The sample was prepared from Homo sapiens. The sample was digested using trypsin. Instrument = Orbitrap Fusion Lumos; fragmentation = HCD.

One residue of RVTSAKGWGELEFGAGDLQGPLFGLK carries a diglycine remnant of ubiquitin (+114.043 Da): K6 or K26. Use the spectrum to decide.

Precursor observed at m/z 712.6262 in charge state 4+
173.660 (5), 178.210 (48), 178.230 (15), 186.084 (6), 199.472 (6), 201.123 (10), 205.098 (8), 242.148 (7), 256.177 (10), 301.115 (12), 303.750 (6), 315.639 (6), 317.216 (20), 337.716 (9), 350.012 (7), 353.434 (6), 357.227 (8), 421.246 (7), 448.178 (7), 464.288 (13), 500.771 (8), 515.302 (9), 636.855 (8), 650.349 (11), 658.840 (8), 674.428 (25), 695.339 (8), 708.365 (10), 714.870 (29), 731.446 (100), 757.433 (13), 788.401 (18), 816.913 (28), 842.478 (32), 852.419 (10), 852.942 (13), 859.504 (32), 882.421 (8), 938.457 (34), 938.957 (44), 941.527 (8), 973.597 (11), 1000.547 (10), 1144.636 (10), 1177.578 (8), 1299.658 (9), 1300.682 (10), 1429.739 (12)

The site is K6, that is, RVTSAK[+114.0429]GWGELEFGAGDLQGPLFGLK. Ion evidence (y7 at 731.446, y8 at 859.504 and b17 2+ at 938.457) fits K6, not K26.

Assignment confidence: 0.99
Fragment annotation: y3 = 317.216, y4 = 464.288, y6 = 674.428, y6 2+ = 337.716, y7 = 731.446, y8 = 859.504, y11 = 1144.636, y13 2+ = 636.855, b2 = 256.177, b3 = 357.227, b5 = 515.302, b6 = 757.433, b8 = 1000.547, b8 2+ = 500.771, b11 = 1299.658, b11 2+ = 650.349, b12 2+ = 714.870, b13 2+ = 788.401, b14 2+ = 816.913, b15 2+ = 852.419, b17 2+ = 938.457, y8-NH3 = 842.478, precursor-NH3 4+ = 708.365, int. VT = 201.123, int. FG = 205.098, int. LQ = 242.148, int. GAGD = 301.115, b17 2+ iso1 = 938.957